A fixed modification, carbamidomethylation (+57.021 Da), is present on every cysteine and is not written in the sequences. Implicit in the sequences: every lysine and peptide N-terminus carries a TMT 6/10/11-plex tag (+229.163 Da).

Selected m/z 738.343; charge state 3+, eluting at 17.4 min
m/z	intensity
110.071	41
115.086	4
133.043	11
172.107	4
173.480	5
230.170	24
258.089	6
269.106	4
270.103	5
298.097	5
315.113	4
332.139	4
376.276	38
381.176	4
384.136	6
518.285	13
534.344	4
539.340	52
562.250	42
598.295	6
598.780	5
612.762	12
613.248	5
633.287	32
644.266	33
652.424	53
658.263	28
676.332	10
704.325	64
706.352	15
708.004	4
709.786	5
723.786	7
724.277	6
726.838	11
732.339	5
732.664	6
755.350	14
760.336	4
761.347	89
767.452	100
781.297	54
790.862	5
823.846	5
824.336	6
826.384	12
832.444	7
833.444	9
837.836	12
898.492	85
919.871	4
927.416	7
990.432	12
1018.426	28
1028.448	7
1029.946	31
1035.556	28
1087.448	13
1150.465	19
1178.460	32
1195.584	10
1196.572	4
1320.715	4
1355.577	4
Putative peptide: GCDAAGPCCHMDLYK
Chance of being right: 0.90
Close rivals: n/a
Chemical formula: C86[13C]8H147N23[15N]2O28S4
Monoisotopic mass: 2211.9939 Da
Explained intensity: 82%
Bonds covered: 11 of 14
From protein: Pherophorin domain-containing protein (CHLRE_01g047265v5, A0A2K3E7T6)
Location: 1126-1140
Organism: Chlamydomonas reinhardtii
Measured neutral mass: 2212.007 Da
Fragment annotation: 376.276 y1, 539.340 y2, 652.424 y3, 767.452 y4, 898.492 y5, 1035.556 y6, 518.285 y6++, 1195.584 y7, 598.295 y7++, 726.838 y9++, 755.350 y10++, 790.862 y11++, 826.384 y12++, 562.250 b3, 633.287 b4, 704.325 b5, 761.347 b6, 1018.426 b8, 1178.460 b9, 658.263 b10++, 723.786 b11++, 781.297 b12++, 837.836 b13++, 676.332 a5, 990.432 a8, 1150.465 a9, 732.339 precursor-H2O+++, 732.664 precursor-NH3+++, 258.089 internal PC, 269.106 internal HM, 270.103 internal CH-CO, 298.097 internal CH, 315.113 internal GPC, 384.136 internal HMD, 110.071 imm(H), 133.043 imm(C(cam)), 230.170 cleaved tag

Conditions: The biological source of the sample is Chlamydomonas reinhardtii. Sample details: material: extracellular vesicles from culture medium. Proteins were proteolysed with trypsin. MS instrument: Orbitrap Fusion | fragmentation: HCD.